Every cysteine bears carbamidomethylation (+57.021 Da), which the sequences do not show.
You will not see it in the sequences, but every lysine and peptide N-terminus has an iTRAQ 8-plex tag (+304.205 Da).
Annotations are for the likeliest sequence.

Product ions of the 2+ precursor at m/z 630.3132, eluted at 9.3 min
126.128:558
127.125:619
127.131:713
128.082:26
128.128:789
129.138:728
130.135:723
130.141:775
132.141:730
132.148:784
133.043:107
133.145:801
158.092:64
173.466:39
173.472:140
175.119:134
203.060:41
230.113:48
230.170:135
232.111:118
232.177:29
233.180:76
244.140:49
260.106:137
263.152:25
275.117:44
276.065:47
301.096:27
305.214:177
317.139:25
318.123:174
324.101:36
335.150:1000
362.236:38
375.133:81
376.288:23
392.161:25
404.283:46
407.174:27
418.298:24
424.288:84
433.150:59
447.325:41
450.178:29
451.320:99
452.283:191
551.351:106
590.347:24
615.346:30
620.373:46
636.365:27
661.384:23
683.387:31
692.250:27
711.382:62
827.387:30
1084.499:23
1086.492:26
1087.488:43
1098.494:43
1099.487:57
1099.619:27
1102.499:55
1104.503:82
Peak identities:
* 335.15 = y2
* 452.28 = b1
* 305.21 = tag ion
* 318.12 = y2-NH3
* 175.12 = y1
* 133.04 = Imm-C(cam)
* 551.35 = b2
* 424.29 = a1
* 158.09 = y1-NH3
* 711.38 = b3
* 433.15 = y3-NH3
* 683.39 = a3
* 450.18 = y3
* 692.25 = y5-NH3
* 317.14 = y2-H2O
Call: FVCVDCR (99%)
PTMs: only the fixed ones
Monoisotopic mass: 1258.6105 Da
Precursor error: +1.1 ppm
Bonds covered: 6 of 6
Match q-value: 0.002
From protein: Argininosuccinate synthase (ARG1, P22768)

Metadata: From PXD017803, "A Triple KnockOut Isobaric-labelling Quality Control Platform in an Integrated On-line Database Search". Sampled organism(s): Saccharomyces cerevisiae. Cleavage enzyme: trypsin. Tandem mass spectra were obtained by HCD.